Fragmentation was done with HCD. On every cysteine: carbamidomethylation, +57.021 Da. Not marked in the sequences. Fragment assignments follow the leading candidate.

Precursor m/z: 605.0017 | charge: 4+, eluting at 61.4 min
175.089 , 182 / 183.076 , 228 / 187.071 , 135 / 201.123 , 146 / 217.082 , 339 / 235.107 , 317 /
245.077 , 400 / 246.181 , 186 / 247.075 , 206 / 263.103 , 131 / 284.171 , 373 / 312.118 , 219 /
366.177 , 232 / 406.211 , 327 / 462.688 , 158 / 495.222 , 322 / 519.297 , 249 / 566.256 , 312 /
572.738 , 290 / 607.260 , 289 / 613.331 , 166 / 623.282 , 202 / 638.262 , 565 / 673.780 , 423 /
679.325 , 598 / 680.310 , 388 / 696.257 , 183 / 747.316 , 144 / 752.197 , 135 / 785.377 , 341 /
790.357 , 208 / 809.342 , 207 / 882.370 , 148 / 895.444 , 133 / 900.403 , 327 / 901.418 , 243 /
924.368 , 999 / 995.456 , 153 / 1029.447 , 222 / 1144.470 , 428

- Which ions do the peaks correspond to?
  284.17 [y2+ +HK]; 613.33 [y5+ +ESI]; 785.38 [y7+ +GD]; 900.40 [y8+ +D]; 1029.45 [y9+ +E]; 1144.47 [y10+ +D]; 572.74 [y10++]; 638.26 [y11++ +M]; 673.78 [y12++ +A]; 747.32 [y13++ +F]; 366.18 [b3+ +DLH]; 495.22 [b4+ +E]; 566.26 [b5+ +A]; 623.28 [b6+ +G]; 809.34 [b8+ +GE]; 924.37 [b9+ +D]; 462.69 [b9++]; 201.12 [a2+]; 187.07 [internal-GE]; 217.08 [internal-ES]; 235.11 [internal-DF-CO]; 245.08 [internal-ED]; 247.08 [internal-MD]; 263.10 [internal-DF]

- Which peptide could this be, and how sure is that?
  DLHEAGGEDFAMDEDGDESIHK
ID confidence: 99%

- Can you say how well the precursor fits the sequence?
  Calc. m/z 605.0013, error +0.7 ppm.